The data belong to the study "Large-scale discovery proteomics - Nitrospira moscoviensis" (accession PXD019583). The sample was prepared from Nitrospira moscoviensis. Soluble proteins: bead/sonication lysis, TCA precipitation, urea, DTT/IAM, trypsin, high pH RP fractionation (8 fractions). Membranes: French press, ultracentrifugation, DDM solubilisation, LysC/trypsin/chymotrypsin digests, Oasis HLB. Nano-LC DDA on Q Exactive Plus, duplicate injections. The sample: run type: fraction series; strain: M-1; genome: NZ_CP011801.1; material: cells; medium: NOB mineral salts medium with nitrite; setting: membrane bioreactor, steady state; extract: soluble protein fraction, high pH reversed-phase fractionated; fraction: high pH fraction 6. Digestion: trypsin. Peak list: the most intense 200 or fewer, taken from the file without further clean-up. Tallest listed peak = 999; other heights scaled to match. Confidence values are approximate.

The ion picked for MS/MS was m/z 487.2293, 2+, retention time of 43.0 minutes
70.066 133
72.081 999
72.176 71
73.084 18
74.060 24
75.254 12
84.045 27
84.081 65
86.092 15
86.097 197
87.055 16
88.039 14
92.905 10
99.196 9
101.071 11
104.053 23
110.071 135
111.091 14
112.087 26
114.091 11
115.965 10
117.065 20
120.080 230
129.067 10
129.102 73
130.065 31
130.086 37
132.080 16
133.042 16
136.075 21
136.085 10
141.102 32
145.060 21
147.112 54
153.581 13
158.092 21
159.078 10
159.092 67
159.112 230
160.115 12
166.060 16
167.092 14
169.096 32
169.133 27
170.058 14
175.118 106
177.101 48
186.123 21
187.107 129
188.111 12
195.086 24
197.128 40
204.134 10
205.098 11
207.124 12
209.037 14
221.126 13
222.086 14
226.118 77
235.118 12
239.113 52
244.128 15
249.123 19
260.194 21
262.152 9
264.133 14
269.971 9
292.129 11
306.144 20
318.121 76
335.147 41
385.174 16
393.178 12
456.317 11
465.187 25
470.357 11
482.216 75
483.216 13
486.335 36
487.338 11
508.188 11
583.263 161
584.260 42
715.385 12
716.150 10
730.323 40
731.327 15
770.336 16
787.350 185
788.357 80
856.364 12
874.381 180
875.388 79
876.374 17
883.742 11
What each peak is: y1 +R at 175.118, y2 +C(cam) at 335.147, y3 +F at 482.216, y4 +T at 583.263, y5 +F at 730.323, y6 +G at 787.350, y7 +S at 874.381, b2 +VS at 187.107, b3 +G at 244.128, y1-17 at 158.092, y2-17 at 318.121, y3-17 at 465.187, y6-18^2+ at 385.174, y7-18 at 856.364, b2-18 at 169.096, b3-18 at 226.118, a2 at 159.112, internal SG-28 at 117.065, internal SG at 145.060, internal GF-28 at 177.101, internal GF at 205.098, internal FT-28 at 221.126, internal FT at 249.123, internal SGF at 292.129, internal GFT at 306.144, internal SGFT at 393.178, V immonium at 72.081, T immonium at 74.060, R-17 immonium at 112.087, F immonium at 120.080, C(cam) immonium at 133.042, V immonium isotope at 73.084, a2 isotope at 160.115, b2 isotope at 188.111, y3 isotope at 483.216, y5 isotope at 731.327, y6 isotope at 788.357, y7 isotope at 875.388
Proposed peptide: VSGFTFC(cam)R - 0.99
Molecular formula: C43H64N12O12S
Calculated monoisotopic mass: 972.4487 Da
Explained intensity: 65%
From protein: Glycosyltransferase 2-like domain-containing protein (NITMOv2_3522, A0A0K2GGF4)
Location: 3-10
Protein's organism: Nitrospira moscoviensis
Neutral mass: 972.444 Da
Residues whose order the peaks leave open: none